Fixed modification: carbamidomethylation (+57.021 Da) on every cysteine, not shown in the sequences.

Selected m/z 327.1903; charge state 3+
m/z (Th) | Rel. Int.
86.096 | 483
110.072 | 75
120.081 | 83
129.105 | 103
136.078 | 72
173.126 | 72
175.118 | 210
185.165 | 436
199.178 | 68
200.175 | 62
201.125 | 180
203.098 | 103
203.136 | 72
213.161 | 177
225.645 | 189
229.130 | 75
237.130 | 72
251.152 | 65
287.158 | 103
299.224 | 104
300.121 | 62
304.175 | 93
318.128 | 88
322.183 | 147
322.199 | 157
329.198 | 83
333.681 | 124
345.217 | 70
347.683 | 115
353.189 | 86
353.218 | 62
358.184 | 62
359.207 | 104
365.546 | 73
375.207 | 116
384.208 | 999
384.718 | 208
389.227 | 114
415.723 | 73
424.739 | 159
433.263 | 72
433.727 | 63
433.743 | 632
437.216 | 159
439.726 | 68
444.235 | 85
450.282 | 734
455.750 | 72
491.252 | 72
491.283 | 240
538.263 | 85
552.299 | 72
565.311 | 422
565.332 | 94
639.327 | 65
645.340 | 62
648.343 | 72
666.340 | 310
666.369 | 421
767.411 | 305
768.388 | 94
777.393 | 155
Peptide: IVTTDFRK
Confidence in the match: 0.99
Chemical formula: C44H74N12O13
Theoretical neutral mass: 978.5498 Da
Bonds covered: 5 of 7
Protein: Lysosomal Pro-X carboxypeptidase (PRCP, P42785)
Protein positions: 221-228
Protein's organism: Homo sapiens
Precursor neutral mass: 978.549 Da
Order taken from the database: F6-K8
Annotated peaks: {"y3": 450.282, "y3(2+)": 225.645, "y4": 565.311, "y5": 666.369, "y5(2+)": 333.681, "y6": 767.411, "y6(2+)": 384.208, "y7(2+)": 433.743, "b2": 213.161, "y3-NH3": 433.263, "y5-H2O": 648.343, "y6-H2O(2+)": 375.207, "y7-H2O(2+)": 424.739, "a2": 185.165, "VT internal": 201.125, "TTD-H2O internal": 300.121, "TTD internal": 318.128, "L/I immonium": 86.096, "F immonium": 120.081}

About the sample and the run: Species: Homo sapiens. Cleavage enzyme: trypsin. The spectra were recorded on TripleTOF 5600.